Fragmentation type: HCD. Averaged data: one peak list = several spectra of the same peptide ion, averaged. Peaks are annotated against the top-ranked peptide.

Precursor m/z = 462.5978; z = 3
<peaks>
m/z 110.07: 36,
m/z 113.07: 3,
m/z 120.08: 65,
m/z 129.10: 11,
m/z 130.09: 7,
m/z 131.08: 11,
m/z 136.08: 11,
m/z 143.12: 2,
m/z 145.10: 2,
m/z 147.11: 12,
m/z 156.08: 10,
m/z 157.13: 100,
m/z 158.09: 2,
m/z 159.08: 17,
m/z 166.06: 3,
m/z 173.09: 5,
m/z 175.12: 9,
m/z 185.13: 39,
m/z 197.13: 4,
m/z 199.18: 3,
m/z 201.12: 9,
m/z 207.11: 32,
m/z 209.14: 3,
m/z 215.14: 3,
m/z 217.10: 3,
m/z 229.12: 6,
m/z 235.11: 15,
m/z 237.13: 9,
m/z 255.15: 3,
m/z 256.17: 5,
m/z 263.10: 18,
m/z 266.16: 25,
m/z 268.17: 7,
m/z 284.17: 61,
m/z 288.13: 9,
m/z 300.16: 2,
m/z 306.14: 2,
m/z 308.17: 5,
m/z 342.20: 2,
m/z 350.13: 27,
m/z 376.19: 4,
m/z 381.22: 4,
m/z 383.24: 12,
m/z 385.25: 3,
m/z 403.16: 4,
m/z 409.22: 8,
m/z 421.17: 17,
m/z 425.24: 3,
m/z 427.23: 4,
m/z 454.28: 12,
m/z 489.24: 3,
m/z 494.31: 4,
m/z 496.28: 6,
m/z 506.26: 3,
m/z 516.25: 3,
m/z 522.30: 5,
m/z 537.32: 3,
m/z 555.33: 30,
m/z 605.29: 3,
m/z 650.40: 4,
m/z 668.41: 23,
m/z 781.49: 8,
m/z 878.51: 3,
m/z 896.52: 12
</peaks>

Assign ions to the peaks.
110.07 immonium H, 120.08 immonium F, 129.10 y1-H2O, 130.09 y1-NH3, 131.08 AS-CO internal, 145.10 TA-CO internal, 147.11 y1, 157.13 a2, 159.08 AS internal, 173.09 TA internal, 185.13 b2, 197.13 LT-H2O internal, 201.12 DI-CO internal, 207.11 SF-CO internal, 209.14 VH-CO internal, 215.14 LT internal, 217.10 SF-H2O internal, 229.12 DI internal, 235.11 SF internal, 237.13 VH internal, 256.17 b3, 263.10 FD internal, 266.16 y2-H2O, 284.17 y2, 288.13 ASF-H2O internal, 306.14 ASF internal, 308.17 AVH internal, 342.20 DIL internal, 350.13 SFD internal, 376.19 FDI internal, 383.24 y3, 385.25 LTAV internal, 409.22 TAVH internal, 421.17 ASFD internal, 454.28 y4, 522.30 y9++, 537.32 y5-H2O, 555.33 y5, 605.29 b6, 650.40 y6-H2O, 668.41 y6, 781.49 y7, 878.51 y8-H2O, 896.52 y8

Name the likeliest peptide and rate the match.
ALASFDILTAVHK, 99%

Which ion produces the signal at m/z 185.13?
The peak at m/z 185.13 is b2: the first 2 residues (AL), charge 1+.

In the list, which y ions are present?
y1, y2, y3, y4, y5, y6, y7, y8 and y9.

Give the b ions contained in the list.
b2, b3 and b6.

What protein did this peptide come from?
GMP reductase (guaC, P60560), residues 65 to 77.